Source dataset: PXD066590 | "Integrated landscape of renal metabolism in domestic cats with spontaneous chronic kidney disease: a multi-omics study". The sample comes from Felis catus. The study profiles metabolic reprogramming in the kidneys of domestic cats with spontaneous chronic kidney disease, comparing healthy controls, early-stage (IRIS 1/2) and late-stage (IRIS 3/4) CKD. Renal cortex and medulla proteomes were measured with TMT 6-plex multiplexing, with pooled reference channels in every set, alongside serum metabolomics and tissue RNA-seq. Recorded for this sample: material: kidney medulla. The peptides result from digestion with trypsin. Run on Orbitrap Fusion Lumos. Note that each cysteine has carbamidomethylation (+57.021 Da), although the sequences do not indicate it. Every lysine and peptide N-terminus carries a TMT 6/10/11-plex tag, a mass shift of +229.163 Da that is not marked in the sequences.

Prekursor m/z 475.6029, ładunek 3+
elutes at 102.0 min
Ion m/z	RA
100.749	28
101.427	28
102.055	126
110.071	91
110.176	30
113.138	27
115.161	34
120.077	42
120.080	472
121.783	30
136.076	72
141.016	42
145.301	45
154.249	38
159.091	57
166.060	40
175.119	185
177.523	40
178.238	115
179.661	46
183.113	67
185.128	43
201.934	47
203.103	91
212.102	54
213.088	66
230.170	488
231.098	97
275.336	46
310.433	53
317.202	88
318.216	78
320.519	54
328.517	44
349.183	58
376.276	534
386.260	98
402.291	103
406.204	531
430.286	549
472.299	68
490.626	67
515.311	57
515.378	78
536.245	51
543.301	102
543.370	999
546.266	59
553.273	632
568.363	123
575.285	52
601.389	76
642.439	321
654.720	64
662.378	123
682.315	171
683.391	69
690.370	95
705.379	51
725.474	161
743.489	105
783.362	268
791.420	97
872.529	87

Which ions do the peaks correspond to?
imm(E): 102.055
imm(F): 120.080
y1: 175.119
internal-TE-CO: 203.103
internal-TE-H2O: 213.088
tag ion: 230.170
internal-TE: 231.098
b1: 317.202
y3: 349.183
a2: 402.291
y4: 406.204
b2: 430.286
a3: 515.378
y5-NH3: 536.245
b3: 543.370
y5: 553.273
b4: 642.439
y6: 682.315
b5-H2O: 725.474
b5: 743.489
y7: 783.362
b6: 872.529

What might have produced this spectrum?
SLLVTEFGSSR, probability 0.99

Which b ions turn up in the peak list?
b1, b2, b3, b4, b5 and b6.

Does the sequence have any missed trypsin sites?
No site was missed.